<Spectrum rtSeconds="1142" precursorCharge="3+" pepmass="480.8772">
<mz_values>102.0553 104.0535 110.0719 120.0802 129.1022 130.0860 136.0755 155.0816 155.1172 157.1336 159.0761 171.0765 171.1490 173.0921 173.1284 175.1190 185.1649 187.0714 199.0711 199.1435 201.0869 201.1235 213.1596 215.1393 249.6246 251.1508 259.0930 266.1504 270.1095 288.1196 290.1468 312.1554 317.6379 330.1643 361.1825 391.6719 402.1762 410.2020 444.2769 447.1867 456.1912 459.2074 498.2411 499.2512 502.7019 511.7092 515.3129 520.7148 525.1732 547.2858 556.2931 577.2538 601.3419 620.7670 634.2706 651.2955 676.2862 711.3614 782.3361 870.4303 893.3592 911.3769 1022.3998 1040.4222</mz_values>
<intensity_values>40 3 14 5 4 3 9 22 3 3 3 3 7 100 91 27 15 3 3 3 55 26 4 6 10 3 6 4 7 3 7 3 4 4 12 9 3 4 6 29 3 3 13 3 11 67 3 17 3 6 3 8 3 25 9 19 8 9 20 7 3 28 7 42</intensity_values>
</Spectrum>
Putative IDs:
1. AESIEEM[Oxidation]HHADR (confidence 0.60)
2. AESIEEMH[Oxidation]HADR (confidence 0.40)
Localization is not certain.
Precursor neutral mass: 1439.610 Da
Peak identities (first sequence): 102.06 E immonium | 104.05 M immonium | 110.07 H immonium | 159.08 int AD-CO | 173.09 a2 | 173.13 int SI-CO | 175.12 y1 | 187.07 int AD | 201.09 b2 | 201.12 int SI | 249.62 y4++ | 259.09 int EE | 270.11 b3-H2O | 288.12 b3 | 290.15 y2 | 312.16 int ESI-H2O | 330.16 int ESI | 361.18 y3 | 391.67 y6++ | 447.19 y7-H2O++ | 456.19 y7++ | 459.21 int ESIE | 498.24 y4 | 511.71 y8-H2O++ | 520.71 y8++ | 577.25 y9++ | 620.77 y10++ | 676.29 y11-H2O++ | 782.34 y6 | 911.38 y7 | 1040.42 y8

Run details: Organism(s): Paracoccus denitrificans SD1. Sample details: material: cells. Proteolytic enzyme: trypsin. Data were collected with HCD fragmentation on Orbitrap Exploris 480.